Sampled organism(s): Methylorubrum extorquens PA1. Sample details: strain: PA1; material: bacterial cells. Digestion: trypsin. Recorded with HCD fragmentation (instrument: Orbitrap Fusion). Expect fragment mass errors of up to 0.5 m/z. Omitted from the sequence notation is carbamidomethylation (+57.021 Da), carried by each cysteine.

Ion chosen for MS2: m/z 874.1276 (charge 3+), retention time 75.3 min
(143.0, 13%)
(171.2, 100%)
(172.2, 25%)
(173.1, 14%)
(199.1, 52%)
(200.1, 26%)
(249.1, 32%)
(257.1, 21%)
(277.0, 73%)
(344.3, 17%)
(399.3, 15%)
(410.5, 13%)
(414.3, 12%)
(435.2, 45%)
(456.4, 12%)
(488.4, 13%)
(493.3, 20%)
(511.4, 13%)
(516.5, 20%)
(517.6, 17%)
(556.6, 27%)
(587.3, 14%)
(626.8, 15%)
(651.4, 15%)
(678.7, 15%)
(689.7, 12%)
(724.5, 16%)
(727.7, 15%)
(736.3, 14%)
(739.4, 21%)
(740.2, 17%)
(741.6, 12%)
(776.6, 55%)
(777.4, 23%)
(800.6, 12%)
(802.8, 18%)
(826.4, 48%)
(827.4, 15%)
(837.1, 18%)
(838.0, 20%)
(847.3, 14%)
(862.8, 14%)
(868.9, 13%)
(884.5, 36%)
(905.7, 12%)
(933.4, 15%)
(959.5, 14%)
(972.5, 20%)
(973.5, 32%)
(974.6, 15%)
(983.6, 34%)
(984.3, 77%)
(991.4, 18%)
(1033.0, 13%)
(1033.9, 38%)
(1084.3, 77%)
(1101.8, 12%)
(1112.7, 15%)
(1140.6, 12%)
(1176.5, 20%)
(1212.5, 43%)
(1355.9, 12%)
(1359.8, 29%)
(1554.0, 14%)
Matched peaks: 414.3 (y4), 972.5 (y9), 1355.9 (y12), 678.7 (y12++), 776.6 (y14++), 826.4 (y15++), 933.4 (y17++), 983.6 (y18++), 1033.0 (y19++), 1176.5 (y22++), 199.1 (b2), 739.4 (b8-NH3), 171.2 (a2)
ID: VVAGQTVTVDVPVHFVN(deam)EDQAPGIK
Posterior probability: 65%
Not ruled out: VVAGQTVTVDVPVHFVNEDQ(deam)APGIK, probability 20%
From protein: Large ribosomal subunit protein bL25 (rplY, A9W5L4)